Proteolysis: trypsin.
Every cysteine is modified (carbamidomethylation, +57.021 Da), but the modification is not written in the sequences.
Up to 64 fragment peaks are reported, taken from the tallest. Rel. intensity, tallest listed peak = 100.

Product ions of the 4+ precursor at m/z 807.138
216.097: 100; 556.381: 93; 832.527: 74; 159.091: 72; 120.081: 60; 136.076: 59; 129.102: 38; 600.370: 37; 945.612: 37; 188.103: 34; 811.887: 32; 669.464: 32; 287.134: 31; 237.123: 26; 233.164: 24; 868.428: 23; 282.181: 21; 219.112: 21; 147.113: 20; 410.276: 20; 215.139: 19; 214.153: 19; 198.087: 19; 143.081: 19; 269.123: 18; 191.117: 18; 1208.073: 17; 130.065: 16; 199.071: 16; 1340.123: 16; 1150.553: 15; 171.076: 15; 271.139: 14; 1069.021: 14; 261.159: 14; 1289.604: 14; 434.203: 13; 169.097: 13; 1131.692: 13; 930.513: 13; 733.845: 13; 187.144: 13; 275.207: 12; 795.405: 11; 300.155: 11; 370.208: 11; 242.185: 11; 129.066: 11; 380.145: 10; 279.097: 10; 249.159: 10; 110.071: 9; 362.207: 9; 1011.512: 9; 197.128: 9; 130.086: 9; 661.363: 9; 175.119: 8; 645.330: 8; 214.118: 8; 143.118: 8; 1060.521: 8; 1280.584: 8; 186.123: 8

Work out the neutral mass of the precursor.
3224.523 Da, which is the difference m/z − 1.00728 multiplied by 4.

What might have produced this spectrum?
NTAFLTYDYDDSSKDDDQWLYLPALKK
Probability: 0.99
Alternatives: nothing close

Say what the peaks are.
147.113 is y1 | 275.207 is y2 | 556.381 is y5 | 669.464 is y6 | 832.527 is y7 | 945.612 is y8 | 1131.692 is y9 | 1011.512 is y17^2 | 1069.021 is y18^2 | 1150.553 is y19^2 | 1208.073 is y20^2 | 1289.604 is y21^2 | 1340.123 is y22^2 | 216.097 is b2 | 287.134 is b3 | 434.203 is b4 | 129.102 is y1-18 | 130.086 is y1-17 | 1280.584 is y21-18^2 | 198.087 is b2-18 | 199.071 is b2-17 | 269.123 is b3-18 | 188.103 is a2 | 169.097 is int. PA | 187.144 is int. LT-28 | 191.117 is int. AF-28 | 197.128 is int. LT-18 | 215.139 is int. LT | 219.112 is int. AF | 233.164 is int. FL-28 | 242.185 is int. LK | 261.159 is int. FL | 279.097 is int. YD | 282.181 is int. LPA | 362.207 is int. FLT | 380.145 is int. TYD | 410.276 is int. PALK | 120.081 is immonium F | 136.076 is immonium Y | 159.091 is immonium W

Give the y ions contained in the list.
y1, y2, y5, y6, y7, y8, y9, y17, y18, y19, y20, y21 and y22.

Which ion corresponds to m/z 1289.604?
The identity of the m/z 1289.604 peak is y21^2: the last 21 residues (YDYDDSSKDDDQWLYLPALKK), charge 2+.

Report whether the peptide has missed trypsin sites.
2: after K14 and K26.

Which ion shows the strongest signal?
m/z 216.097 corresponds to b2, i.e. the first 2 residues (NT), charge 1+.